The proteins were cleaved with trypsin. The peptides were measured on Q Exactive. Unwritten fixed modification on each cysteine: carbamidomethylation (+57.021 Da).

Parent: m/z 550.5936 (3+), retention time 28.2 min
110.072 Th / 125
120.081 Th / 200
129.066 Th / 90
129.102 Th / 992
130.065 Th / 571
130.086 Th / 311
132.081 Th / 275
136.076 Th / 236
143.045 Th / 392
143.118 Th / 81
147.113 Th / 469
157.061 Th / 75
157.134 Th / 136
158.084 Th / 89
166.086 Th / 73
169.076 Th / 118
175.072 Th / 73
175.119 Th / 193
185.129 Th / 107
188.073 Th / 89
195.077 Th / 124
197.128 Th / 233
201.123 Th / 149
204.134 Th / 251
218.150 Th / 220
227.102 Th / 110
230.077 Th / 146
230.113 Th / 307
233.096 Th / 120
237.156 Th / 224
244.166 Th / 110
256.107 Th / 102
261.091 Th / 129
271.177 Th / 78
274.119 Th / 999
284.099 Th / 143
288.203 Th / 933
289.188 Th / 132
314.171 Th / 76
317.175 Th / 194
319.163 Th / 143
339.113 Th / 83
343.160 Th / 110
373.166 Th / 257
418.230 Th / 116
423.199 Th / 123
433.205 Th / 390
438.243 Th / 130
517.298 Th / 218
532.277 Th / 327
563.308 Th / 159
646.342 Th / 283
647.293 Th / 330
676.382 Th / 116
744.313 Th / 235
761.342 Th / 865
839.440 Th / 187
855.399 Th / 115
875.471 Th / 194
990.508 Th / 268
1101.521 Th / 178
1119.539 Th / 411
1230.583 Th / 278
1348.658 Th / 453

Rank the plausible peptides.
DWTQEDTKEVEAAK (confidence 0.99)

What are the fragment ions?
147.113 = y1, 218.150 = y2, 289.188 = y3, 418.230 = y4, 517.298 = y5, 646.342 = y6, 875.471 = y8, 438.243 = y8 2+, 990.508 = y9, 1119.539 = y10, 1348.658 = y12, 129.102 = y1-H2O, 130.086 = y1-NH3, 201.123 = y2-NH3, 271.177 = y3-H2O, 1230.583 = y11-NH3, 284.099 = b2-H2O, 274.119 = a2

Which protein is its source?
Succinate--CoA ligase [ADP-forming] subunit beta, mitochondrial (LOC551958, A0A7M7R874), residues 681 to 694.

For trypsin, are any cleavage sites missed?
1: after K8.